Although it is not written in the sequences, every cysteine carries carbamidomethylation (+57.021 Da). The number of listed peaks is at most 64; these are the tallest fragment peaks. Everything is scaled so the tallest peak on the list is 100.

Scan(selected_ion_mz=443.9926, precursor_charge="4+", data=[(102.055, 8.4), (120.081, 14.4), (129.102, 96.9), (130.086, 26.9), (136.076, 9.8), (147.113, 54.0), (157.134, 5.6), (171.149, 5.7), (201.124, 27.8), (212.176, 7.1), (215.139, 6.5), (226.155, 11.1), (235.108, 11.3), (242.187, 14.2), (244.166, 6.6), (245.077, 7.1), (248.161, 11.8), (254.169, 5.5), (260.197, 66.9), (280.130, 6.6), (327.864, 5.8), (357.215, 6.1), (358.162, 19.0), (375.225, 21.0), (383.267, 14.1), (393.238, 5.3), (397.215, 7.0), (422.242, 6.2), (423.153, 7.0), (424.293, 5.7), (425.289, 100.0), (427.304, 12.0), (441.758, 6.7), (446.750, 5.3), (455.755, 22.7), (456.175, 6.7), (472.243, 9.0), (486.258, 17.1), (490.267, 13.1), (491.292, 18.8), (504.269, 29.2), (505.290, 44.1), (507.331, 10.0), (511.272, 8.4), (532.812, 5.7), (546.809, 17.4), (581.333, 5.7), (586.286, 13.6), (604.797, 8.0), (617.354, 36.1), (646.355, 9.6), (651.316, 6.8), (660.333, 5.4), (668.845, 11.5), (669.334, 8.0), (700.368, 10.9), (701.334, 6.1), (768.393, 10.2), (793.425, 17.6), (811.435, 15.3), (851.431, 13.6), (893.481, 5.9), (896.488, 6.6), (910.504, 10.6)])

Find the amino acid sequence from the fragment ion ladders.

With m/z 443.9926 and charge 4+, the precursor has a neutral mass of 1771.941 Da.

Take water plus a proton (19.018) as the start and read the y series from the C-terminus:
y1 147.113: +128.095 = K
y2 260.197: +113.084 = L/I
y3 375.225: +115.028 = D
y4 504.269: +129.044 = E
y5 617.354: +113.085 = L/I
From the last y ion to the intact peptide (MH+): 1155.59 = a gap (residues unknown)

b series, reading in from the N-terminus, initial value a proton (1.007):
b2 242.187: +241.180 = a gap that may be K + L/I (this step gives no order)
b3 357.215: +115.028 = D
b4 472.243: +115.028 = D
b5 586.286: +114.043 = N
b7 811.435: +225.149 = a gap that may be K + P (this step gives no order)
b8 910.504: +99.069 = V

Joining the ladders at b 910.504 and y 617.354: 246.10 = a gap that may be M(+15.99) + V (this step gives no order)

Partial sequence: {241.180}DDN{225.149}V{246.10}LEDLK. L = Leu or Ile.

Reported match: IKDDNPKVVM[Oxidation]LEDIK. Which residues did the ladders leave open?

Gap 241.180 -> IK (241.179)
Gap 225.149 -> PK (225.148)
Gap 246.10 -> VM[Oxidation] (246.104)
Total: 1771.939 Da calculated, 1771.941 Da from the precursor.

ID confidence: 0.99
Assigned peaks: y1-H2O 129.102, y2 260.197, y1 147.113, b9++ 505.290, y5 617.354, y4 504.269, y1-NH3 130.086, b8++ 455.755, y3 375.225, internal LED 358.162, b7-H2O 793.425, y4-H2O 486.258, b7 811.435, b2 242.187, b5 586.286, internal PK 226.155, y12-NH3++ 700.368, b8 910.504, b4 472.243, imm(E) 102.055, internal ED 245.077, b7-H2O++ 397.215, b3 357.215, b8-NH3 893.481, internal PKVV 424.293, b8-H2O++ 446.750